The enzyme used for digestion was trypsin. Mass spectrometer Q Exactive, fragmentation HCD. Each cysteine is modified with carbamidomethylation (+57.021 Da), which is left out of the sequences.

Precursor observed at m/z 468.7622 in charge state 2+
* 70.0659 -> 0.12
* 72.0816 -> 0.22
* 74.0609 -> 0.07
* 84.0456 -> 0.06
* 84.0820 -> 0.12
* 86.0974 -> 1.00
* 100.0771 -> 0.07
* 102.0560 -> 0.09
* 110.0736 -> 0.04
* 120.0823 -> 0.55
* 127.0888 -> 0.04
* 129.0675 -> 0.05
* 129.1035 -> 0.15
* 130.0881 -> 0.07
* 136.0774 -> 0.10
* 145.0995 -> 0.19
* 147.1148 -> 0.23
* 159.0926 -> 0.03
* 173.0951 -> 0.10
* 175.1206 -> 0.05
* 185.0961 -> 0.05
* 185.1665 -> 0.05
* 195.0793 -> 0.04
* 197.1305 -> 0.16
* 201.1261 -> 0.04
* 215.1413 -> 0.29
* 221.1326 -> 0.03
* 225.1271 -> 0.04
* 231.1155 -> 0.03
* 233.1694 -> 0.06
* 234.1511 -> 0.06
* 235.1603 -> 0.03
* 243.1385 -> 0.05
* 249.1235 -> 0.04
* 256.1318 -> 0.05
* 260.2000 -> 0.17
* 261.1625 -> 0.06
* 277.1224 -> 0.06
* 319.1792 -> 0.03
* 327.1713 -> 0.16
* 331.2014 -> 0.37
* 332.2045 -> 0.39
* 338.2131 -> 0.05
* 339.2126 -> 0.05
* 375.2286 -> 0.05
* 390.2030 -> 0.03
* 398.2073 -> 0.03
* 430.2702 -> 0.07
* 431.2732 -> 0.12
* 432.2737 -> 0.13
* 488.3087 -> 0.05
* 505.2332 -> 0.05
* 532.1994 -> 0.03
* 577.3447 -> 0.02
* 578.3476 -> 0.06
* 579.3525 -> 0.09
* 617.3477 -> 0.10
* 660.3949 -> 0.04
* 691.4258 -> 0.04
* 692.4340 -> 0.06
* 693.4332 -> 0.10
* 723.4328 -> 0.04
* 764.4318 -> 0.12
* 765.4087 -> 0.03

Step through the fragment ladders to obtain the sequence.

The precursor ion at m/z 468.7622 carries charge 2+, so its neutral mass is 935.510 Da.

y ladder, read from the C-terminal end, beginning with water plus a proton (19.018):
y1 147.1148: +128.0970 = K
y2 260.2000: +113.0852 = L/I
y3 375.2286: +115.0286 = D
y4 488.3087: +113.0801 = L/I
y5 617.3477: +129.0390 = E
y6 764.4318: +147.0841 = F
The last y ion falls 172.09 short of MH+, which corresponds to a gap (could be A + T, in either order)

These singly charged ions give only part of the sequence: [172.09]FELDLK. Read L as L or I.

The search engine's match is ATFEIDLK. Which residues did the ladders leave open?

AT weighs 172.085, for the gap of 172.09.
Whole peptide: calculated 935.496 Da, measured 935.510.

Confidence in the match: 99%
Assigned peaks: 74.0609 (imm. T), 84.0456 (imm. E-18), 84.0820 (imm. K-17), 86.0974 (imm. L/I), 102.0560 (imm. E), 120.0823 (imm. F), 129.1035 (y1-18), 130.0881 (y1-17), 145.0995 (a2), 147.1148 (y1), 173.0951 (b2), 260.2000 (y2), 375.2286 (y3), 488.3087 (y4), 505.2332 (internal FEID), 617.3477 (y5), 764.4318 (y6)